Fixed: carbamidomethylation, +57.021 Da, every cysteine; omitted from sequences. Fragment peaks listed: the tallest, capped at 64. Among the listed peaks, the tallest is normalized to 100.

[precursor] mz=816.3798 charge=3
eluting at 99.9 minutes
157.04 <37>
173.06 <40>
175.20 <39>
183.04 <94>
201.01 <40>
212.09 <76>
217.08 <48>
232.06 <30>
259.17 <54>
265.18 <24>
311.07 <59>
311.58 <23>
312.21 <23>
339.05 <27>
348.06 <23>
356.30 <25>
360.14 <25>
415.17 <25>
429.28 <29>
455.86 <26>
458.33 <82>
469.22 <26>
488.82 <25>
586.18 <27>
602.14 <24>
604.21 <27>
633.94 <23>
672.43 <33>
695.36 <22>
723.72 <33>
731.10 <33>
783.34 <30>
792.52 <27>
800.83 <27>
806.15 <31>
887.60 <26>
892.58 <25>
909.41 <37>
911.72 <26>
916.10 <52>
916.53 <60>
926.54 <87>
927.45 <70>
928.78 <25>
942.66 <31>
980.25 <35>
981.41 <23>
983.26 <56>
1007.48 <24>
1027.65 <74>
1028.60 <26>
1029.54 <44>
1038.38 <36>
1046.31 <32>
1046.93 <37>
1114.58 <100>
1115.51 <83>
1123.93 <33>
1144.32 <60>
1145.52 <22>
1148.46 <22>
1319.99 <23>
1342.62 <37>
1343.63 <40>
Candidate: EAGVEMDDEEDLSTPNEKLLGR (almost certain, 99%)
Error: +0.2 ppm; Explained intensity: 40%; Protein match: Aspartate--tRNA ligase, cytoplasmic (Dars1, Q922B2); Protein positions: 357-378; Taxon: Mus musculus; Order not fixed by the main ion series: E1-A2, G3-V4, E5-M6, D7-E9, D11-L12, P15-E17
Fragment matches: 1114.58 -> y10, 183.04 -> b2-H2O, 926.54 -> y8, 1115.51 -> y10 isotope, 458.33 -> y4, 1027.65 -> y9, 916.10 -> y16²⁺, 173.06 -> a2, 201.01 -> b2, 175.20 -> y1, 157.04 -> y1-H2O, 1342.62 -> y12, 1123.93 -> y20²⁺, 1046.31 -> y18²⁺, 232.06 -> y2, 586.18 -> y5, 800.83 -> y14²⁺ or b15-H2O²⁺, 339.05 -> b4-H2O, 1028.60 -> y9 isotope, 488.82 -> b9²⁺

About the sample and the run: Taxonomy: Mus musculus. The protease here was trypsin. Fragments were measured at unit resolution, so match them within 0.5 m/z.